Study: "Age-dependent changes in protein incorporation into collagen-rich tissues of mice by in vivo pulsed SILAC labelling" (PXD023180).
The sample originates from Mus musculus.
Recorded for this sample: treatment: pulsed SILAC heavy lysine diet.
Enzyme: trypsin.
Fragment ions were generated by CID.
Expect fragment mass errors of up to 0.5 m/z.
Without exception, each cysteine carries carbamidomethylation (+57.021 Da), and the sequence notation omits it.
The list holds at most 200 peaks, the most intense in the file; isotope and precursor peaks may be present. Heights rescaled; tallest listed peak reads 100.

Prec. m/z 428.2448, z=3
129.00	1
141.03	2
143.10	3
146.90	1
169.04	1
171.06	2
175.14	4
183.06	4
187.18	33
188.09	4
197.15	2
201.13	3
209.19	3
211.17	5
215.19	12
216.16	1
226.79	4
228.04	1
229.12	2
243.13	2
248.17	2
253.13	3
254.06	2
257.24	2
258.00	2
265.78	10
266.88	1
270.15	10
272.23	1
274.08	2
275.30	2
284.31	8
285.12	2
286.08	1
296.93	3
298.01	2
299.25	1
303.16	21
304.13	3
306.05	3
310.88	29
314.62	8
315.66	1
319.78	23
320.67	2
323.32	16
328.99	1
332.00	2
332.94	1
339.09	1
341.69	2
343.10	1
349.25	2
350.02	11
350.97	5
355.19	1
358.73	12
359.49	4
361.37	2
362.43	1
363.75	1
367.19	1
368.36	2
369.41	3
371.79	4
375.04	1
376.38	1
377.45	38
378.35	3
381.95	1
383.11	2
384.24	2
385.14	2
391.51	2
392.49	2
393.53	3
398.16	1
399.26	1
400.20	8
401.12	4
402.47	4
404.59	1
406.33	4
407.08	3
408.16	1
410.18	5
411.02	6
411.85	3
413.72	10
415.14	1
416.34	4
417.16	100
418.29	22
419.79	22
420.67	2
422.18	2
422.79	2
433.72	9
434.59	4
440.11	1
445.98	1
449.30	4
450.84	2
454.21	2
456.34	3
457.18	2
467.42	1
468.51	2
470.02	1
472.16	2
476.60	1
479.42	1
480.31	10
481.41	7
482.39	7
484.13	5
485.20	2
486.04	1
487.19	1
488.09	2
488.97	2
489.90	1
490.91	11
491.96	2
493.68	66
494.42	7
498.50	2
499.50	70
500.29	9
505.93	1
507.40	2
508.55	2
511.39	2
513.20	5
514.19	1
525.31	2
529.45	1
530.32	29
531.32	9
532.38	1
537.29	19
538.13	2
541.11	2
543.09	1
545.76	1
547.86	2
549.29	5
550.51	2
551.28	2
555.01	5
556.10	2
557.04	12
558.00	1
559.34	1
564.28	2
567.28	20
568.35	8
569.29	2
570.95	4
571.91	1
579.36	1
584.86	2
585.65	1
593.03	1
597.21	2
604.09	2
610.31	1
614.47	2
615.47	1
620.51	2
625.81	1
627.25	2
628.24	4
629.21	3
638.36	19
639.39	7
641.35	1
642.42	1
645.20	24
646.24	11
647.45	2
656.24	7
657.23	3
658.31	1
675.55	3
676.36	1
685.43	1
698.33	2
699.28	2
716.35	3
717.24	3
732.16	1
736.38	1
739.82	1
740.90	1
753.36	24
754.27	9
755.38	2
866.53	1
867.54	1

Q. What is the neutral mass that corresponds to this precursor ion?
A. 1281.713 Da, the result of (m/z minus 1.00728) times 3.

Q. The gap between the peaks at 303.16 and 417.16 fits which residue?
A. Observed difference: 114.00. Matching residue: asparagine (N). Residue mass: 114.04.

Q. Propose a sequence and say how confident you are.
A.
* IRPISADLNQR, probability 99%

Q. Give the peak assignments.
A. y1 175.14, y4²⁺ 265.78, b2 270.15, y2 303.16, b6-H2O²⁺ 310.88, b6²⁺ 319.78, y5²⁺ 323.32, y6²⁺ 358.73, b7²⁺ 377.45, y3 417.16, y3 iso1 418.29, b8²⁺ 433.72, b4 480.31, b9²⁺ 490.91, y4 530.32, y4 iso1 531.32, b5 567.28, b5 iso1 568.35, b6 638.36, b6 iso1 639.39, y5 645.20, y5 iso1 646.24, y6 716.35, b7 753.36, b7 iso1 754.27